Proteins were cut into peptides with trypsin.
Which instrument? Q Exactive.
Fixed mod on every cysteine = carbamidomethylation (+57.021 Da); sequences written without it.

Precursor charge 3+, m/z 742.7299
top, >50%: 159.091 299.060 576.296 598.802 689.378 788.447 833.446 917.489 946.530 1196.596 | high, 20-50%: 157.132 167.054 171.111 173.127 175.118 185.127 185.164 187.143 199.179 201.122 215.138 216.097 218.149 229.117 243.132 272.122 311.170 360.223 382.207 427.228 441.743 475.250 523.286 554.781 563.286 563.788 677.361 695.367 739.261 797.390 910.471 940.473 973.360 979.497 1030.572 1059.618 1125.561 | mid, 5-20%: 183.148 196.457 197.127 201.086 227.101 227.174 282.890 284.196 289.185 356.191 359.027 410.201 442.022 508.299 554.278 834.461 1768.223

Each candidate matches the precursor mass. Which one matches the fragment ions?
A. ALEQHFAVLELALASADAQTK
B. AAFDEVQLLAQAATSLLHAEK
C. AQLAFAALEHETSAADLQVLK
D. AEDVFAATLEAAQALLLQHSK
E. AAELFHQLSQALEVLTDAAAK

Answer: E
Tally of matched b and y ions: 2 for A, 0 for B, 0 for C, 1 for D and 16 for E.

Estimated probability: 99%
Identified fragments:
157.13 internal AL-CO
185.13 internal AL
187.14 internal LT-CO
197.13 internal LT-H2O
201.09 internal AE
201.12 y_2-NH3
215.14 internal LT
216.10 internal SQ
218.15 y_2
229.12 internal EV
243.13 internal EL
272.12 b_3
289.19 y_3
360.22 y_4
475.25 y_5
554.28 b_10-H2O++
554.78 b_10-H2O++ isotope
563.29 b_10++
563.79 b_10++ isotope
576.30 y_6
598.80 b_11++
689.38 y_7
695.37 y_19+++
788.45 y_8
797.39 b_7
910.47 b_8
917.49 y_9
979.50 b_9-H2O
1030.57 y_10
1125.56 b_10
1196.60 b_11